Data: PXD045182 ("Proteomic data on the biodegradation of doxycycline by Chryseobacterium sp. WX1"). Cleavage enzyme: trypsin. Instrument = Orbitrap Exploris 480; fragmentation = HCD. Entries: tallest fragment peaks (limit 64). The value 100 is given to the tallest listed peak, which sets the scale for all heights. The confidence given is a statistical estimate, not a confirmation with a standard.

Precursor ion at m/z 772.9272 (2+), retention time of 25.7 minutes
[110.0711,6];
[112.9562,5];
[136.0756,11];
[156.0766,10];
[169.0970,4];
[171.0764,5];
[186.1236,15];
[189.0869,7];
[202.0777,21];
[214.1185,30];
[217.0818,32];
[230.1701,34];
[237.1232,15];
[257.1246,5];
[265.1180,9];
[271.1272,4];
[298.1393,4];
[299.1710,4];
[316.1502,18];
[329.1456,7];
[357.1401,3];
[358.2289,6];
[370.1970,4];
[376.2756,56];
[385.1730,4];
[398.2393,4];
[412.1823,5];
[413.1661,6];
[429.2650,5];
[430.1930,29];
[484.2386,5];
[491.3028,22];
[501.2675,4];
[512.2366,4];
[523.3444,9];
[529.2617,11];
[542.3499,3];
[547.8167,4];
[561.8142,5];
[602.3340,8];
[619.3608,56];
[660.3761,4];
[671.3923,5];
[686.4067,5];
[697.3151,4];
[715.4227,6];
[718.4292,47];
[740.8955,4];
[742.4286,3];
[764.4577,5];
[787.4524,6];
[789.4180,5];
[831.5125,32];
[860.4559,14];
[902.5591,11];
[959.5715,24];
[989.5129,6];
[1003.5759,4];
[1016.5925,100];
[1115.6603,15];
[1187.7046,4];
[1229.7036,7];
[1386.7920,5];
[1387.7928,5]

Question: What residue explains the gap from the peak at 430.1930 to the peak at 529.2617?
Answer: Between the peaks lies a gap of 99.0687, matching valine (V), for which the residue mass is 99.0684.

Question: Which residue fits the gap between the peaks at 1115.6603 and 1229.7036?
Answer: Gap 114.0433: asparagine (N), residue mass 114.0429.

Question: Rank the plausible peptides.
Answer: TDVNVGGALVQDK(tmt)
Confidence: near certain

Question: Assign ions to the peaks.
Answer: y1 (376.2756); y2 (491.3028); y3 (619.3608); y4 (718.4292); y5 (831.5125); y7 (959.5715); y8 (1016.5925); y9 (1115.6603); y10 (1229.7036); b2 (217.0818); b3 (316.1502); b4 (430.1930); b5 (529.2617); y3-NH3 (602.3340); b3-H2O (298.1393); b4-H2O (412.1823); b4-NH3 (413.1661); b5-NH3 (512.2366); b8-NH3 (697.3151); a2 (189.0869); a5 (501.2675); internal VN-CO (186.1236); internal VN (214.1185); internal GGAL (299.1710); internal DVN (329.1456); intact tag (230.1701)

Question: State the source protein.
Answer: TonB-dependent receptor (EU348_06015, A0A411DK81, Chryseobacterium indologenes), residues 189 to 201 (not unique: other genes encoding it, 3).

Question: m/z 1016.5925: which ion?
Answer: The annotation at m/z 1016.5925 is y8, which stands for the last 8 residues (GGALVQDK), charge 1+.